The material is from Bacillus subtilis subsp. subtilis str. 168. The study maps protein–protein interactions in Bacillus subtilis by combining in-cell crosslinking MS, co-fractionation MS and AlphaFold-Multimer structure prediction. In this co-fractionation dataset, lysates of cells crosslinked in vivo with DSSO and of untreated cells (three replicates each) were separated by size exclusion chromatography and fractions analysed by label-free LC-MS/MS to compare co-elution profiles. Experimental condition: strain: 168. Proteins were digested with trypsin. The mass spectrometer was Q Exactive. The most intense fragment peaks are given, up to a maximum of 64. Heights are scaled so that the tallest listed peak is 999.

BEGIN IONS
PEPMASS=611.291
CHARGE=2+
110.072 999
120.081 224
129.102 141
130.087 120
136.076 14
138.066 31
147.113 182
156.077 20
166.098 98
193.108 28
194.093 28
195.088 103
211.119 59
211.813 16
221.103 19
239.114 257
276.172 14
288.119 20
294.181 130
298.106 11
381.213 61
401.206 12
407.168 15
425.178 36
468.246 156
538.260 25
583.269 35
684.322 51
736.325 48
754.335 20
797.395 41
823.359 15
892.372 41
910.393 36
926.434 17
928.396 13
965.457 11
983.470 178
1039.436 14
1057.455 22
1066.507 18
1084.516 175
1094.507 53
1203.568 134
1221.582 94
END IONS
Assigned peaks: 147.113 y1 +K; 294.181 y2 +F; 381.213 y3 +S; 468.246 y4 +S; 583.269 y5 +D; 684.322 y6 +T; 797.395 y7 +L; 983.470 y9 +GE; 1084.516 y10 +T; 239.114 b2 +HT; 425.178 b4 +GE; 538.260 b5 +L; 754.335 b7 +TD; 928.396 b9 +SS; 129.102 y1-H2O; 130.087 y1-NH3; 276.172 y2-H2O; 965.457 y9-H2O; 1066.507 y10-H2O; 221.103 b2-H2O; 407.168 b4-H2O; 736.325 b7-H2O; 823.359 b8-H2O; 910.393 b9-H2O; 1057.455 b10-H2O; 211.119 a2; 1221.582 precursor; 288.119 int(TGE); 401.206 int(TGEL); 110.072 Imm-H; 120.081 Imm-F
Interpretation: HTGELTDSSFK (0.99)
Bonds covered: 9 of 10 | Species: Bacillus subtilis | Order not shown by the fragments: G3-E4